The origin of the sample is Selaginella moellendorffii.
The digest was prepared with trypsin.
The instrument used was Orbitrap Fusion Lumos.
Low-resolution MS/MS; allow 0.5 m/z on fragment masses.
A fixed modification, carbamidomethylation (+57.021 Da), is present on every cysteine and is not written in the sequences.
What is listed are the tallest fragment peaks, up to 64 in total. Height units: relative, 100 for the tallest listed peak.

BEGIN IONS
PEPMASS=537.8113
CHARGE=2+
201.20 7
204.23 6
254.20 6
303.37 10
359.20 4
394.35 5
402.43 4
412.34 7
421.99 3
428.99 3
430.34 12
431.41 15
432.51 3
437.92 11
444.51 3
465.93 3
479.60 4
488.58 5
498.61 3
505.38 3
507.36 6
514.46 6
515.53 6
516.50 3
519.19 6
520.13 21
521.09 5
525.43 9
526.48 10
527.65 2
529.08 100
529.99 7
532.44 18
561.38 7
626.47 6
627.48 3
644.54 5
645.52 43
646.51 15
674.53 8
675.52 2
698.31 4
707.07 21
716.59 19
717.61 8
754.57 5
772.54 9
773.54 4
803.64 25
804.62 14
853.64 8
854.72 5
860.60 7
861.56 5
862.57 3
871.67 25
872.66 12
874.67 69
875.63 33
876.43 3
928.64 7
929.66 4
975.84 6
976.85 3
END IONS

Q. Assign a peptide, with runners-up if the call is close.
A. VTASALTQVGK, probability 99%

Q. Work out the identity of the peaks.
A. {"b2": 201.20, "y2": 204.23, "b3-H2O": 254.20, "y3": 303.37, "b5-H2O": 412.34, "b5": 430.34, "y4": 431.41, "y4 isotope": 432.51, "y9²⁺": 437.92, "y5-H2O": 514.46, "b6-H2O": 525.43, "prec-H2O²⁺": 529.08, "y5": 532.44, "b7-H2O": 626.47, "b7": 644.54, "y6": 645.52, "y6 isotope": 646.51, "y7": 716.59, "y7 isotope": 717.61, "b8-H2O": 754.57, "b8": 772.54, "b8 isotope": 773.54, "y8": 803.64, "y8 isotope": 804.62, "b9-H2O": 853.64, "b9": 871.67, "b9 isotope": 872.66, "y9": 874.67, "y9 isotope": 875.63, "b10": 928.64, "b10 isotope": 929.66}

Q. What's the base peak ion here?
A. Ion: prec-H2O²⁺. m/z: 529.08. Corresponds to the whole peptide after loss of water.

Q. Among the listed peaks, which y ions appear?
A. y2, y3, y4, y5, y6, y7, y8 and y9.

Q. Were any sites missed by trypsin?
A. No site was missed.